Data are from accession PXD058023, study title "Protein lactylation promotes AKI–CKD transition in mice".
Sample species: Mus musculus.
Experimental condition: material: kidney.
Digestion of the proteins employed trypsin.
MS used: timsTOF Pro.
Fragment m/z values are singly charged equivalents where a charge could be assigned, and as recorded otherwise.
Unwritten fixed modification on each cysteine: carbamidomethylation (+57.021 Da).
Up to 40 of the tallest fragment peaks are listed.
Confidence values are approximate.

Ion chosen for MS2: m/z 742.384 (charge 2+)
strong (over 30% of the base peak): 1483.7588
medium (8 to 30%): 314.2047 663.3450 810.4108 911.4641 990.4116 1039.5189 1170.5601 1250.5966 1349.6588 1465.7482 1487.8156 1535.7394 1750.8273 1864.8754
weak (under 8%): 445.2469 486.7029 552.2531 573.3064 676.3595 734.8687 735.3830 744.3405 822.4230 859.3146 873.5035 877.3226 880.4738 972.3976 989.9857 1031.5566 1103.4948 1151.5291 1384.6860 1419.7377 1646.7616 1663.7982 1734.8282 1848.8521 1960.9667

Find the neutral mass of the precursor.
The expression (m/z − 1.00728) × 2 evaluates to 1482.753 Da.

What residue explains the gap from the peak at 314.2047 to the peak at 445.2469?
The gap is 131.0422, which matches methionine (M), residue mass 131.0405.

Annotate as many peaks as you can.
ion	m/z
precursor	1483.76
y9	1170.56
y5	663.35
b2	314.20
y7	911.46
y6	810.41
y8	1039.52
y10	1384.69
b3	445.25
b4	573.31

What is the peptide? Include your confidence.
{"VK(hib)MQTFPDLYR": 0.90}

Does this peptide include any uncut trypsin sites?
The peptide contains none.

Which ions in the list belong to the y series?
y5, y6, y7, y8, y9 and y10.

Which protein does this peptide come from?
Mitochondrial ornithine transporter 1 (Slc25a15, Q9WVD5), residues 35 to 45.

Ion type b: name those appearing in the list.
b2, b3 and b4.